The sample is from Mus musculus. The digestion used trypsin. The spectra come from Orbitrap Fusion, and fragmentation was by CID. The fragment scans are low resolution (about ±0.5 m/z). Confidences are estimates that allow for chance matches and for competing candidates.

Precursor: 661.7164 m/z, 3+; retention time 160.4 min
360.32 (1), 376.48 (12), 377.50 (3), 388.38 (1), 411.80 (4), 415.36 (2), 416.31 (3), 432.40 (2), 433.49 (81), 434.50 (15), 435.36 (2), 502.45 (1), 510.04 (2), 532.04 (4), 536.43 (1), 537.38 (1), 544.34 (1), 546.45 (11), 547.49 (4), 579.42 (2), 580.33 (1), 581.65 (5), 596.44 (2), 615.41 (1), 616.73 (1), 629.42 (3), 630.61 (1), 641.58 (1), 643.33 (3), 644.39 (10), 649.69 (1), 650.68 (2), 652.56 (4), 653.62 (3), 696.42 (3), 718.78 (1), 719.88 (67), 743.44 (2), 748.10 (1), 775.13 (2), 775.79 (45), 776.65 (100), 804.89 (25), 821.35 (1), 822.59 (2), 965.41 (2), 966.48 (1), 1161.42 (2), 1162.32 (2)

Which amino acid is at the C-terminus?
That is lysine (K).

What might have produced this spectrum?
(tmt)-FVGYPGDPVYLLGK(tmt)
ID confidence: 99%

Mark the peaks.
433.49: y2
719.88: b11++
775.79: b12++
804.89: b13++
434.50: y2 13C
376.48: y1
546.45: y3
644.39: y10++
581.65: b9++
411.80: y5++
547.49: y3 13C
532.04: b8++
696.42: b4
416.31: y2-NH3
415.36: y2-H2O
965.41: b7
510.04: y7++
966.48: b7 13C

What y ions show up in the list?
y1, y2, y3, y5, y7 and y10.

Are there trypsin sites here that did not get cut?
No missed sites.